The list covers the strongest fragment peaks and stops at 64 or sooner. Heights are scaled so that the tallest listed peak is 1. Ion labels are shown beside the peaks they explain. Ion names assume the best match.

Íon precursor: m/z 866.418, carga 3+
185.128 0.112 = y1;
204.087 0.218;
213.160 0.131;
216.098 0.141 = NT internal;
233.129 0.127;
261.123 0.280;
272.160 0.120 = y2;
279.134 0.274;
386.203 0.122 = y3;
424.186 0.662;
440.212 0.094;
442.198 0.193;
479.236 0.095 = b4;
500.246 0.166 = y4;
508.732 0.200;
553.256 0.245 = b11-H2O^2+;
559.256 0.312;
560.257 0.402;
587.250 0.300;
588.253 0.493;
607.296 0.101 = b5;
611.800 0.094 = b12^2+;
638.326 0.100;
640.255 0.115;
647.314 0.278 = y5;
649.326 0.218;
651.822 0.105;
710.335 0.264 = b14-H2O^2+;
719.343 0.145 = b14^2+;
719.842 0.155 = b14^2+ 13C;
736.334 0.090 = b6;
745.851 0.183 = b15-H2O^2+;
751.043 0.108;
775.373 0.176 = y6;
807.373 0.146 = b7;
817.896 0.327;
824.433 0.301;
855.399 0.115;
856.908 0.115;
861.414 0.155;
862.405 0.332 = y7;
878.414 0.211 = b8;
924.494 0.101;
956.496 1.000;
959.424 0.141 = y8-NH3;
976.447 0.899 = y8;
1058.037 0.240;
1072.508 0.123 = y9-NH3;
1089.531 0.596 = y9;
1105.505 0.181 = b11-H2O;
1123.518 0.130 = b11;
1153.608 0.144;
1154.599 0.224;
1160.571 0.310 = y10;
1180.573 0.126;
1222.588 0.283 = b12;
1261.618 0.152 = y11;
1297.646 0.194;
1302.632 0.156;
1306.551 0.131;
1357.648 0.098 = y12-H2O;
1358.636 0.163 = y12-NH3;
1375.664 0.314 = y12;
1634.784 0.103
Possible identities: {"NQHVQEAASSAVNTAINSQFNNSR[Label:13C(6)15N(4)]": 0.99}
PTMs: a heavy SILAC label on R24 | Molecular formula: C99[13C]6H167N33[15N]4O40 | Theoretical neutral mass: 2596.2254 Da | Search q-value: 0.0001 | From protein: Secretory carrier-associated membrane protein (Scamp, Q9NHD7) | Residues: 319-342 | Order taken from the database: N1-V4, S9-A11

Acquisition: Species: Drosophila melanogaster. Sample conditions: strain: S2R+; material: cells; silac mix: Hakai knockdown (heavy) vs lacZ control knockdown (light), forward. Enzymatic digestion was performed using trypsin. Note that the data were acquired on Q Exactive Plus with HCD fragmentation.